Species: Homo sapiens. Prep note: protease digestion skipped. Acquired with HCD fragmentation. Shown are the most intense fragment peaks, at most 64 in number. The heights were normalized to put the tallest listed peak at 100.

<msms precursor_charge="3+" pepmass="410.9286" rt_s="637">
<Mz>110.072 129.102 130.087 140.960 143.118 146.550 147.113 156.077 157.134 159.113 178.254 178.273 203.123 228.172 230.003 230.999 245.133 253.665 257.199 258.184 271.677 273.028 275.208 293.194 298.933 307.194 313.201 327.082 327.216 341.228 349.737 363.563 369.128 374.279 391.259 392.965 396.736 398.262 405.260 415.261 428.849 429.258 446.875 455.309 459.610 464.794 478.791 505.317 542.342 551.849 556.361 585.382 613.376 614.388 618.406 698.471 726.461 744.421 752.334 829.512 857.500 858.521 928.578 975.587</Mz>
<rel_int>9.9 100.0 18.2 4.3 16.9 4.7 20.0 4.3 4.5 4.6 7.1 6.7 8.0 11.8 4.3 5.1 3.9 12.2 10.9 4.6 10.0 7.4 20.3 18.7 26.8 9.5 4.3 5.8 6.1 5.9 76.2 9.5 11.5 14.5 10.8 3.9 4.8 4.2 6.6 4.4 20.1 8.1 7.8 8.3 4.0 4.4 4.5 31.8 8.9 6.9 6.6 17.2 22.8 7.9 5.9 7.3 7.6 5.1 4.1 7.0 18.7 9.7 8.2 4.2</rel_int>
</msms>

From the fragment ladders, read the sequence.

For the precursor at m/z 410.9286 in charge state 3+, the neutral mass is 1229.764 Da.

y-ion ladder, read starting at the C-terminus, from H2O plus a proton (19.018):
y1 147.113: +128.095 = K
y2 275.208: +128.095 = K
y3 374.279: +99.071 = V
y4 505.317: +131.038 = M
y5 618.406: +113.089 = L/I
Beyond the last y ion, up to the whole peptide (MH+): 612.37 = a gap (residues unknown)

Series: b; read from: N-terminus; start: a proton (1.007):
b ion 327.216: +326.209 = a gap (residues unknown)
b ion 455.309: +128.093 = K
b ion 542.342: +87.033 = S
b ion 613.376: +71.034 = A
b ion 726.461: +113.085 = L/I
b ion 857.500: +131.039 = M
Difference between MH+ less water and the last b ion: 355.26 = a gap (residues unknown)

That gives <gap 326.209>KSALMVKK; these steps do not settle the rest. L = Leu or Ile.

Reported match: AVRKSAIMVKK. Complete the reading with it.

326.209: AVR, 326.207 by calculation
Calculated mass 1229.764 Da; observed 1229.764 Da.

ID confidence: confident, 99%
Explained peaks: y1-H2O+ 129.102, y1-NH3+ 130.087, a2+ 143.118, y1+ 147.113, y2-H2O+ 257.199, y2-NH3+ 258.184, b5++ 271.677, y2+ 275.208, b6++ 307.194, b3+ 327.216, y3+ 374.279, parent-NH3+++ 405.260, b8++ 429.258, b4+ 455.309, b9++ 478.791, y4+ 505.317, b5+ 542.342, a6+ 585.382, b6+ 613.376, y5+ 618.406, a7+ 698.471, b7+ 726.461, a8+ 829.512, b8+ 857.500